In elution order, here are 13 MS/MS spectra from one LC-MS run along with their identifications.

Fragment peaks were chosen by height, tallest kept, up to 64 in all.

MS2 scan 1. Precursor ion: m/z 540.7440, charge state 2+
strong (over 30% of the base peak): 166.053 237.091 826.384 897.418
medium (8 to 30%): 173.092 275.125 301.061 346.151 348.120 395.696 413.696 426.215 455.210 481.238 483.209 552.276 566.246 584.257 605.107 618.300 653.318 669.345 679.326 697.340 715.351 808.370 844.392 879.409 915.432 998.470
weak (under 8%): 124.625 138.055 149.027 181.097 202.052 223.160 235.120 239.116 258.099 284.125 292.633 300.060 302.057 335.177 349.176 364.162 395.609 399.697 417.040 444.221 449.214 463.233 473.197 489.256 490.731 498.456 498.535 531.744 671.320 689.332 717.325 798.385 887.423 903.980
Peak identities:
ion	m/z
y1+	166.05
y2-CH4SO+	173.09
int PH	235.12
y2+	237.09
int HT	239.12
int HH	275.13
b5-H2O++	292.63
b3-H2O+	346.15
y3-H2O+	348.12
b6-H2O++	349.18
b3+	364.16
b7-H2O++	413.70
b8-H2O++	449.21
int HTLE	481.24
b4-H2O+	483.21
int HHTL	489.26
b5-H2O+	584.26
b6-H2O+	697.34
b6+	715.35
y6+	717.33
b7-H2O+	826.38
b7+	844.39
b8-H2O+	897.42
b8+	915.43
Possible identities:
1) EPHHTLEAM(+15.99) | 0.99

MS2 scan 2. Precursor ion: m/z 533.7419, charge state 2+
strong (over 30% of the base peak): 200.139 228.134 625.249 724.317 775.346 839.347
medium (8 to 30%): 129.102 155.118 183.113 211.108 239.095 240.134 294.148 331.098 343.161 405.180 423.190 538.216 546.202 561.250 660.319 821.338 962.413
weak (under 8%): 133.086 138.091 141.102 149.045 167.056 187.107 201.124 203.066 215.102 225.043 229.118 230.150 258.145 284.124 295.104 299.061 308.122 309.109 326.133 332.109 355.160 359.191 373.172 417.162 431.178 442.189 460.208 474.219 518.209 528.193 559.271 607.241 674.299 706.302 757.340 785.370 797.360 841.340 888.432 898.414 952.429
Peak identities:
ion	m/z
int VS	187.11
a2+	200.14
int LD-CO	201.12
int SD	203.07
b2-NH3+	211.11
int DV	215.10
b2+	228.13
int LD	229.12
y2-CH4SO+	230.15
int EK-H2O	240.13
int EK	258.15
y2+	294.15
b3-NH3+	326.13
int SDE	332.11
b3+	343.16
int DEK-H2O	355.16
y3-CH4SO+	359.19
int DEK	373.17
y3-H2O+	405.18
int DVSD	417.16
y3+	423.19
int VSDE	431.18
y4-CH4SO+	474.22
y4+	538.22
y5-CH4SO+	561.25
y5-H2O+	607.24
y5+	625.25
y6-CH4SO+	660.32
y6-H2O+	706.30
y6+	724.32
y7-CH4SO+	775.35
y7-H2O+	821.34
y7+	839.35
y8-CH4SO+	888.43
y8+	952.43
Possible identities:
1) NLDVSDEKM(+15.99) | 0.99

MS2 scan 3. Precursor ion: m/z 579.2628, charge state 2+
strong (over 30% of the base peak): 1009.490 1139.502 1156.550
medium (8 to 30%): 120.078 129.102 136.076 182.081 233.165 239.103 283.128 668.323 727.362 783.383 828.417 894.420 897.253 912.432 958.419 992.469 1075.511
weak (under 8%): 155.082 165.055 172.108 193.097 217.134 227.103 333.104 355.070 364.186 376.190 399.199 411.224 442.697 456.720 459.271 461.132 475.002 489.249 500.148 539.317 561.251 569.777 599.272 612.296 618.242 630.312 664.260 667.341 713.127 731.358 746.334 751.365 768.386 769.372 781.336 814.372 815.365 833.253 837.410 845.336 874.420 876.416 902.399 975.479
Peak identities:
ion	m/z
Imm-Y	136.08
a2+	172.11
y1+	182.08
y2+	239.10
b6-H2O+	667.34
b6-NH3+	668.32
b7-CH4SO+	768.39
y7-CH4SO+	781.34
b7-H2O+	814.37
b7-NH3+	815.37
y7+	845.34
y8-CH4SO+	894.42
b8-NH3+	902.40
y8+	958.42
Possible identities:
1) QALKEDM(+15.99)SGY | 0.90
Further peaks fit a co-eluting peptide: FPEEDKKTY [z=2] - y2+ 283.13, y3+ 411.22, y4+ 539.32, b5+ 618.24, b6+ 746.33, y6+ 783.38, y7+ 912.43, b8+ 975.48, y8+ 1009.49

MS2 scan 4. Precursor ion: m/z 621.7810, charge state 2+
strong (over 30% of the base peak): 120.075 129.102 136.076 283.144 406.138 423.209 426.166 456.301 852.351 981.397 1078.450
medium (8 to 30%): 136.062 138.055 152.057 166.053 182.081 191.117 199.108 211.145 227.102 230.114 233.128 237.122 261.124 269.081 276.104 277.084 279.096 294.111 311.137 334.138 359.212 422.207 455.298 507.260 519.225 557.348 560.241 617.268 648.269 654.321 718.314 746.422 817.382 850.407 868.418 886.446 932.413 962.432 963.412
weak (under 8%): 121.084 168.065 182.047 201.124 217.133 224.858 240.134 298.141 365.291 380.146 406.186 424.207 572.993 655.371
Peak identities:
ion	m/z
Imm-Y	136.08
a2+	283.14
b2+	311.14
b3+	426.17
y5+	560.24
y6+	617.27
y7-CH4SO+	654.32
y7+	718.31
y8+	817.38
y9+	932.41
Possible identities:
1) FYDVTGGM(+15.99)SHL | 0.99

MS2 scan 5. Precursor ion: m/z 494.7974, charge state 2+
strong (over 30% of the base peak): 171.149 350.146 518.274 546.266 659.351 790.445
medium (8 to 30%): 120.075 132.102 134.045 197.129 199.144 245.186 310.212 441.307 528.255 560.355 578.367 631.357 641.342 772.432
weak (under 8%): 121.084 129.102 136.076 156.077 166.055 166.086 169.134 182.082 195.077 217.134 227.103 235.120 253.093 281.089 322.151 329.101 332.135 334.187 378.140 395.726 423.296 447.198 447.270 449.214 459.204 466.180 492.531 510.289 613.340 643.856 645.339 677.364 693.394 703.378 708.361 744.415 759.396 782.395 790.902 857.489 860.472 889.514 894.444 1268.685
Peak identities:
ion	m/z
y1+	132.10
int VP-CO	169.13
a2+	171.15
int VP	197.13
b2+	199.14
int HP	235.12
y2+	245.19
int DH	253.09
int PVL	310.21
int HPV	334.19
int PDH	350.15
y7++	395.73
y4-H2O+	423.30
y4+	441.31
int PDHP	447.20
int HPVL	447.27
int VPDH	449.21
int PDHPV	546.27
y5+	578.37
b6+	645.34
int PDHPVL	659.35
y6+	693.39
y7-H2O+	772.43
y7+	790.45
b8+	857.49
y8+	889.51
Possible identities:
1) VVPDHPVLL | 0.99

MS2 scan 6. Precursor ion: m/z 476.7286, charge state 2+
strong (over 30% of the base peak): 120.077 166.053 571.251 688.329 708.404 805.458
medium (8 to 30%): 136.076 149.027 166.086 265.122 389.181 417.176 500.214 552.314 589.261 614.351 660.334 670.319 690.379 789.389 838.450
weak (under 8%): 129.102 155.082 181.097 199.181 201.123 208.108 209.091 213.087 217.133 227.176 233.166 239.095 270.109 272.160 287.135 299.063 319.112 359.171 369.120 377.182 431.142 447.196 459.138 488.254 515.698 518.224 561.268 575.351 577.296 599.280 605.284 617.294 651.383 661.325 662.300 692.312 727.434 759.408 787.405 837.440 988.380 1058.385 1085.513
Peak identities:
ion	m/z
y1+	166.05
y2-CH4SO+	201.12
y2+	265.12
int PDG	270.11
y3-CH4SO+	272.16
int GFTA	377.18
int PDGF	417.18
int PDGFT	518.22
y6-CH4SO+	577.30
int PDGFTA	589.26
b6-H2O+	599.28
b6+	617.29
a7+	660.33
b7-H2O+	670.32
b7+	688.33
a8+	759.41
b8+	787.41
Possible identities:
1) VPDGFTAVM(+15.99) | 0.90

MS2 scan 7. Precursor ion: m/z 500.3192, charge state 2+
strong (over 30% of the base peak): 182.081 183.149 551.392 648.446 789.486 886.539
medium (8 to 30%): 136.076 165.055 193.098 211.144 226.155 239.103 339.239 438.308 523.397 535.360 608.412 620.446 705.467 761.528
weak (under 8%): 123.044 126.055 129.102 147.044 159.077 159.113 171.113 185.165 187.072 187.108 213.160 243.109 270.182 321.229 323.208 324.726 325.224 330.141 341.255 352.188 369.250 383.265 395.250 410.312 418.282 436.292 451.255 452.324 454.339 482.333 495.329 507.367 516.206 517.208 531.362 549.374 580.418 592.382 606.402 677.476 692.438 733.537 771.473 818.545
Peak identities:
ion	m/z
Imm-Y	136.08
int IG	171.11
y1+	182.08
a2+	183.15
int IV-CO	185.17
b2+	211.14
int IV	213.16
int PK	226.16
y2+	239.10
int VIG	270.18
int PPK	323.21
b6++	324.73
int PKI	339.24
int KIV	341.26
y3+	352.19
int IVIG	383.27
y7++	395.25
b4-H2O+	418.28
b4+	436.29
int PKIV	438.31
y4+	451.26
int KIVI	454.34
b5-H2O+	531.36
int PPKIV	535.36
b5+	549.37
int PKIVI	551.39
int PKIVIG	608.41
a6+	620.45
b6+	648.45
y6+	692.44
a7+	733.54
b7+	761.53
y7+	789.49
b8+	818.55
y8+	886.54
Possible identities:
1) LPPKIVIGY | 0.99

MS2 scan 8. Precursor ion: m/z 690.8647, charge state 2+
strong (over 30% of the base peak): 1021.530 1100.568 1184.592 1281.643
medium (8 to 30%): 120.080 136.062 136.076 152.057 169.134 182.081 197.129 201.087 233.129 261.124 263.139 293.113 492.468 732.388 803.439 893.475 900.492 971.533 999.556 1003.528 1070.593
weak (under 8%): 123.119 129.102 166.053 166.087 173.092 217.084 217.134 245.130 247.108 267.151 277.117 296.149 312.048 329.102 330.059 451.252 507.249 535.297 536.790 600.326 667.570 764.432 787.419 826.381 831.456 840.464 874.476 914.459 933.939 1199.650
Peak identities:
ion	m/z
Imm-Y	136.08
a2+	169.13
int AE-CO	173.09
y1+	182.08
b2+	197.13
int AE	201.09
int PY-CO	233.13
int PY	261.12
y2-H2O+	293.11
b10++	600.33
y6+	764.43
y7+	893.48
b8+	999.56
y8-H2O+	1003.53
y8+	1021.53
b9+	1070.59
y9+	1184.59
b10+	1199.65
y10+	1281.64
Possible identities:
1) VPYQERLLAEY | 0.99

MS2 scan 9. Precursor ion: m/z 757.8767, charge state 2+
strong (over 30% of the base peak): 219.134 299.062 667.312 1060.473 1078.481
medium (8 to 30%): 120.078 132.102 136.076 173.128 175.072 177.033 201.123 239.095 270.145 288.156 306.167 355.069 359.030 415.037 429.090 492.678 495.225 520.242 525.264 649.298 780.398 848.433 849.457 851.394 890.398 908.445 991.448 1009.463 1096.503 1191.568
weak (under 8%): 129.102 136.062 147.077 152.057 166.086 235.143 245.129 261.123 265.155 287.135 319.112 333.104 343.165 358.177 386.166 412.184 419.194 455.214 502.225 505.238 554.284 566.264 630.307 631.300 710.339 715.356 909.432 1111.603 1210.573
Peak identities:
ion	m/z
y1+	132.10
Imm-Y	136.08
int SS-CO	147.08
int SS	175.07
y2-H2O+	201.12
y2+	219.13
b2+	245.13
int PY	261.12
int ATP	270.15
y3-H2O+	288.16
y3+	306.17
int TPSG	343.17
int PYSA	419.19
b4+	495.23
int PYSAT	520.24
b5+	566.26
b6-H2O+	649.30
b6+	667.31
y9+	848.43
b8+	851.39
b9-H2O+	890.40
b10-H2O+	991.45
b10+	1009.46
b11-H2O+	1078.48
b11+	1096.50
b12-H2O+	1191.57
Possible identities:
1) FPYSATPSGTSISSL | 0.98

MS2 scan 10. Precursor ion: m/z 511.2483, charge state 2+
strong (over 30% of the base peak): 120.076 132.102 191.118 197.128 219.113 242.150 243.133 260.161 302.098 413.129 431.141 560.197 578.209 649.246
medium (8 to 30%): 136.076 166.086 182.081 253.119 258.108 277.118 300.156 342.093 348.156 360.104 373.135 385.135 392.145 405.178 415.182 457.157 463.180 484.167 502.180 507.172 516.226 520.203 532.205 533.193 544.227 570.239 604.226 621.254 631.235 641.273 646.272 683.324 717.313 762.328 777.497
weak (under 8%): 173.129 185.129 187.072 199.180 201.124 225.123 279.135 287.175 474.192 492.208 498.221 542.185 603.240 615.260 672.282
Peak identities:
ion	m/z
y1+	132.10
a2+	191.12
b2+	219.11
y2-H2O+	242.15
y2-NH3+	243.13
y2+	260.16
int DAI	300.16
int DDA	302.10
int EDD-H2O	342.09
b3+	348.16
int EDD	360.10
int FED	392.15
int DDAI	415.18
int EDDA	431.14
b4+	463.18
int FEDD	507.17
b5-H2O+	560.20
b5+	578.21
a6+	621.25
b6-H2O+	631.24
b6+	649.25
b7+	762.33
Possible identities:
1) AFEDDAIQL | 0.99

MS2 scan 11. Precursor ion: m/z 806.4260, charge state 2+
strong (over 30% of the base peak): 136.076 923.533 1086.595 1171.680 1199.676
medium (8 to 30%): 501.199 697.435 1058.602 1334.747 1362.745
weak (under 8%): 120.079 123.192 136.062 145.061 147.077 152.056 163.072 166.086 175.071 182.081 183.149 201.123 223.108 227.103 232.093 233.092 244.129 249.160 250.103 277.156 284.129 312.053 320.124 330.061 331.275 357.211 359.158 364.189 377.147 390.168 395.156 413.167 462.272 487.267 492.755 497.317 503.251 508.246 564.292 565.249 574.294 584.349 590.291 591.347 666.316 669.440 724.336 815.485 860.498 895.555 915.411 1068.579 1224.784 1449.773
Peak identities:
ion	m/z
Imm-Y	136.08
y2-H2O+	145.06
int SS-CO	147.08
y2+	163.07
int SS	175.07
int SL	201.12
int PE	227.10
y3-H2O+	232.09
int YL-CO	249.16
y3+	250.10
int YL	277.16
int LYS	364.19
int PEY	390.17
y4-H2O+	395.16
y4+	413.17
b9++	462.27
b5+	497.32
int LPEY	503.25
y5-H2O+	508.25
b6+	584.35
int PEYLY	666.32
a7+	669.44
b7+	697.44
y8+	915.41
b9+	923.53
a10+	1058.60
b10-H2O+	1068.58
b10+	1086.60
a11+	1171.68
b11+	1199.68
a12+	1334.75
b12+	1362.75
b13+	1449.77
Possible identities:
1) GLGLRSLPEYLYSSG | 0.99

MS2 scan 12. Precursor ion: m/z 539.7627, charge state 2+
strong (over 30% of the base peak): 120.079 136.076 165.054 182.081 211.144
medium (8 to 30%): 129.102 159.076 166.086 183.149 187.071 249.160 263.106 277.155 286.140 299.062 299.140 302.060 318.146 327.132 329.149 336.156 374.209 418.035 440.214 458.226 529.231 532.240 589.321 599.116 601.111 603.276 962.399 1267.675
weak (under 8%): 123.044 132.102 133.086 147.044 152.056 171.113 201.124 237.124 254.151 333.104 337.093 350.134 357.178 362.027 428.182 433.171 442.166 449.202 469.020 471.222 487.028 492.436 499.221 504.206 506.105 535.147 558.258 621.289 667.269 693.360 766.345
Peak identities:
ion	m/z
Imm-Y	136.08
a2+	159.08
y1+	182.08
b2+	187.07
y2-H2O+	277.16
b3+	286.14
int ATY-H2O	318.15
int ATY	336.16
b4+	357.18
int TYY	428.18
b5-H2O+	440.21
b5+	458.23
int ATYY	499.22
b6-H2O+	603.28
b6+	621.29
b7-H2O+	766.35
Possible identities:
1) DAVATYYLY | 0.99

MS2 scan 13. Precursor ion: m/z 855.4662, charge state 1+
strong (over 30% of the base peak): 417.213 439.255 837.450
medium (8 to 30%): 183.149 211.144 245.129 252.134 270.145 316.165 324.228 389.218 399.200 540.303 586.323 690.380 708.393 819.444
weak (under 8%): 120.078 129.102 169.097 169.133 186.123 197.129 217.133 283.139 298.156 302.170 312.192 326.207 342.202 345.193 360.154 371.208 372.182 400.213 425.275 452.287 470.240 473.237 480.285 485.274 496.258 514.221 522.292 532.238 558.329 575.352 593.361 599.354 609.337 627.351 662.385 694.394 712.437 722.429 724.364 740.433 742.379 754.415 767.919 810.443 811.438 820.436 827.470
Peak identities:
ion	m/z
Imm-F	120.08
a2+	183.15
b2+	211.14
int FP-CO	217.13
int FP	245.13
y3-H2O+	252.13
y3+	270.15
y4-H2O+	399.20
y4+	417.21
b4+	439.26
int PDLF	473.24
a5+	558.33
b5+	586.32
y7-H2O+	724.36
y7+	742.38
precursor-H2O+	837.45
Possible identities:
1) IPDLFPPG | 0.90
2) IPLDFPPG | 0.10
These differ by one swap of neighbours.

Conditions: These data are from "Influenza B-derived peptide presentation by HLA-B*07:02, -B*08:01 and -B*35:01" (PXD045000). This sample is of Homo sapiens origin. Sample details: strain: C1R.B*35:01; material: B-lymphoblastoid cells; genotype: transfected with HLA-B*35:01; treatment: uninfected; extract: HLA class I peptides immunopurified with W6/32 antibody; fraction: pool 2. The samples were not digested with a protease. Instrument used: Q Exactive.